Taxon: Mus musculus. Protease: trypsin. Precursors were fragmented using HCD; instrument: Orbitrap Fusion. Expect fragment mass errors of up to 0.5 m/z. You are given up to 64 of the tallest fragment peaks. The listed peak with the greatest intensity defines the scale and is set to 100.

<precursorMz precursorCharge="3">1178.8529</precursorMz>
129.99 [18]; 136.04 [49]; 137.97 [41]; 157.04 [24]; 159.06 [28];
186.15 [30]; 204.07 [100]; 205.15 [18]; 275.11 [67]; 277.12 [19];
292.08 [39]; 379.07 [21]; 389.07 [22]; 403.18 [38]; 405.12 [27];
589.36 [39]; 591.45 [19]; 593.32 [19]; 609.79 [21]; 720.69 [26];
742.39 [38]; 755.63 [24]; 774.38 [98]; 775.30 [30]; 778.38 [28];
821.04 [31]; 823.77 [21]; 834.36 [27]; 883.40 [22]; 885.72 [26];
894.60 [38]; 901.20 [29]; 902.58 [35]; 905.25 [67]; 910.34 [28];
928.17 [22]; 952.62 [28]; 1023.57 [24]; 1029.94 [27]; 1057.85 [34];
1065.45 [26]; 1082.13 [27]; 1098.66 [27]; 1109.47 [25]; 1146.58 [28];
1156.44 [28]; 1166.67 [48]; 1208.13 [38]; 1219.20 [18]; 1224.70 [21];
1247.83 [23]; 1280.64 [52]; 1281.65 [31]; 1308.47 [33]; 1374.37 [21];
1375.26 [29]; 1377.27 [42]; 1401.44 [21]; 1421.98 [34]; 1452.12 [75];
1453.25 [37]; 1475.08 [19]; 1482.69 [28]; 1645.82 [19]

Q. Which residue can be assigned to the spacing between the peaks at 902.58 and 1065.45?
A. The match is tyrosine (Y): gap 162.87, residue mass 163.06.

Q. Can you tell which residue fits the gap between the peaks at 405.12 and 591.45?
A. A difference of 186.33 is observed; it matches tryptophan (W), residue mass 186.08.

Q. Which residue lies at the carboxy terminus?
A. K, that is, lysine.

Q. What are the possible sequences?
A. YAGLWKDGFQDGYGTETYSDGGTYQGQWQAGK (99%)

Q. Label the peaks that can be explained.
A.
136.04 immonium Y
159.06 immonium W
186.15 y2-H2O
204.07 y2
275.11 y3
292.08 b3
403.18 y4
405.12 b4
589.36 y5
591.45 b5
774.38 y7
775.30 y7 iso1
834.36 b7
902.58 y8
1065.45 y9
1082.13 y29+++
1156.44 b21++
1166.67 y10 or b10
1280.64 y12
1482.69 y14
1645.82 y15

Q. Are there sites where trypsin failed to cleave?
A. Missed sites: 1, after K6.

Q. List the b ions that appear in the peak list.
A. b3, b4, b5, b7 and b21.

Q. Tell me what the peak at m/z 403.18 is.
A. Ion y4 is the peak at m/z 403.18: the last 4 residues (QAGK), charge 1+.